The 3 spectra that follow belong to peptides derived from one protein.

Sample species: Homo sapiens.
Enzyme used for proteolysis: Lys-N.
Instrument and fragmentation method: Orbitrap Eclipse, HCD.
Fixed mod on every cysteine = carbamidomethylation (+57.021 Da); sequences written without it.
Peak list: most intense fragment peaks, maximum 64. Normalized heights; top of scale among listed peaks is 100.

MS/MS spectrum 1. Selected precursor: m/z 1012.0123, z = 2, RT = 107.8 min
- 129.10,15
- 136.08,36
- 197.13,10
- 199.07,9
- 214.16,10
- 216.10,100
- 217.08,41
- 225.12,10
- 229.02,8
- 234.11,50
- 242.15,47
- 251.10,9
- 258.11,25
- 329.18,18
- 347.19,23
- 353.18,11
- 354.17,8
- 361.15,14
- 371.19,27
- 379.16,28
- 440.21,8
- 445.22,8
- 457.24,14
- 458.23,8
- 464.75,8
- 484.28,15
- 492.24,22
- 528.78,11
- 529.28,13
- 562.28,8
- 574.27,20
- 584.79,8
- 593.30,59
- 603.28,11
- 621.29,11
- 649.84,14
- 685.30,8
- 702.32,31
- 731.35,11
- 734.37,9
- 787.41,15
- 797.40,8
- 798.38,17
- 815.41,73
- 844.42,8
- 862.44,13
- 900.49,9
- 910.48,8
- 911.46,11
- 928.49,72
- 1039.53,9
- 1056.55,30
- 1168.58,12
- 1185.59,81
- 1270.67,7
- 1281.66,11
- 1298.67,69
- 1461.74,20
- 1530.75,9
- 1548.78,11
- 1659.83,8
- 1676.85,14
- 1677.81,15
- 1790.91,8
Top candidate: KNMAEQIIQEIYSQIQS
Match probability: 99%
Alternatives: none
Annotation: {"imm Y": 136.08, "int. QI-CO": 214.16, "y2-H2O": 216.10, "y2-NH3": 217.08, "y2": 234.11, "int. QI": 242.15, "int. YS": 251.10, "int. EQ": 258.11, "y3-H2O": 329.18, "y3": 347.19, "int. EQI-H2O": 353.18, "int. YSQ-H2O": 361.15, "int. EQI": 371.19, "int. YSQ": 379.16, "b4": 445.22, "y4-H2O": 457.24, "b8++": 464.75, "int. EQII": 484.28, "int. IYSQ": 492.24, "b9++": 528.78, "b9++ isotope": 529.28, "y5": 562.28, "b5": 574.27, "b10-NH3++": 584.79, "b10++": 593.30, "b11++": 649.84, "b6-NH3": 685.30, "b6": 702.32, "a7": 787.41, "b7-H2O": 797.40, "b7-NH3": 798.38, "b7": 815.41, "a8": 900.49, "b8-H2O": 910.48, "b8-NH3": 911.46, "b8": 928.49, "b9-NH3": 1039.53, "b9": 1056.55, "b10-NH3": 1168.58, "b10": 1185.59, "b11-NH3": 1281.66, "b11": 1298.67, "b12": 1461.74, "b13-H2O": 1530.75, "b13": 1548.78}

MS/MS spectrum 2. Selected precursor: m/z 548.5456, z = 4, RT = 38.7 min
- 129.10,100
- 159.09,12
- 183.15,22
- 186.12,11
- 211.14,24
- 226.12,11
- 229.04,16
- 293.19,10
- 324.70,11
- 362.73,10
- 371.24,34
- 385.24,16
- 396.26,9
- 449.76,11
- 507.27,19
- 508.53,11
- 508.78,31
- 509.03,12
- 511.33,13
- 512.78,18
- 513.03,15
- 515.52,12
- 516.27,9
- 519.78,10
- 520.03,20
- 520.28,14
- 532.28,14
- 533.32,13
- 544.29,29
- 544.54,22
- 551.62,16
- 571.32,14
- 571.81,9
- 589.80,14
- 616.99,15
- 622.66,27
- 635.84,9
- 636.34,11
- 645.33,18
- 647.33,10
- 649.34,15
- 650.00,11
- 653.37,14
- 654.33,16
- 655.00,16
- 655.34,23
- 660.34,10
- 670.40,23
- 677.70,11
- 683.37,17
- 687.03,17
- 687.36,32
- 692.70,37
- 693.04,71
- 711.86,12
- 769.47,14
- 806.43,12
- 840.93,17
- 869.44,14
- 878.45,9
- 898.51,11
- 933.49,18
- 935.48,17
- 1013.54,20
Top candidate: KGRGITGVEDKESWHGKPLP
Match probability: 99%
Alternatives: none
Annotation: {"imm W": 159.09, "b2": 186.12, "y2-H2O": 211.14, "y6++": 324.70, "b8++": 385.24, "int. GKPL": 396.26, "b9++": 449.76, "b10++": 507.27, "y5": 511.33, "precursor-NH3++++": 544.29, "precursor-NH3++++ isotope": 544.54, "b11++": 571.32, "b17+++": 622.66, "b12++": 635.84, "b12++ isotope": 636.34, "y11++": 647.33, "b7-NH3": 653.37, "b18+++": 655.00, "b18+++ isotope": 655.34, "b7": 670.40, "b19+++": 692.70, "b19+++ isotope": 693.04, "y12++": 711.86, "b8": 769.47, "b15++": 840.93, "b16++": 869.44, "b9": 898.51, "b17++": 933.49, "b10": 1013.54}

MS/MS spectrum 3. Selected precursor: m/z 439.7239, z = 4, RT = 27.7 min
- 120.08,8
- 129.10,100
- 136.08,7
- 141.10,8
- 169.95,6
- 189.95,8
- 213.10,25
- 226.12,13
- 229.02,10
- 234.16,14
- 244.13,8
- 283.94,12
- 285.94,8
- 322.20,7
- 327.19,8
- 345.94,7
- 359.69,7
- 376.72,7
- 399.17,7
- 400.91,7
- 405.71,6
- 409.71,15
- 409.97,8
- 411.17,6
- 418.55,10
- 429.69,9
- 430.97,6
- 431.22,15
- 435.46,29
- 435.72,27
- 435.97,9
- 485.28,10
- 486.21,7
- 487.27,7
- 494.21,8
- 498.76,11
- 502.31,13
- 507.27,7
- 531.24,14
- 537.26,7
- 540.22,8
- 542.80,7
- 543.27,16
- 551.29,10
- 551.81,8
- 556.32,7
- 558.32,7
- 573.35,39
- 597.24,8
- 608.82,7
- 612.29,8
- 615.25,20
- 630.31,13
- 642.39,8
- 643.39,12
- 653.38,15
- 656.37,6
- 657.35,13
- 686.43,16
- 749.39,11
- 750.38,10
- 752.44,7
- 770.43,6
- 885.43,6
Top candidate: KGRGITGVEDKESWHG
Match probability: 99%
Alternatives: none
Annotation: {"y2": 213.10, "b7-NH3++": 327.19, "b8-NH3++": 376.72, "y3": 399.17, "y7++": 429.69, "precursor-NH3++++": 435.46, "precursor-NH3++++ isotope": 435.72, "precursor-NH3++++ 2nd isotope": 435.97, "y4": 486.21, "y8++": 494.21, "b10-NH3++": 498.76, "b10++": 507.27, "y15+++": 543.27, "y5-H2O": 597.24, "y5": 615.25, "b7-NH3": 653.38, "b8-NH3": 752.44}

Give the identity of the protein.
Transketolase (TKT, P29401).

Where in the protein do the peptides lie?
KGRGITGVEDKESWHG (244-259), KGRGITGVEDKESWHGKPLP (244-263), KNMAEQIIQEIYSQIQS (264-280).

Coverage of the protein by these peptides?
Of the 623 residues in the protein, the peptides cover 37, or 6%.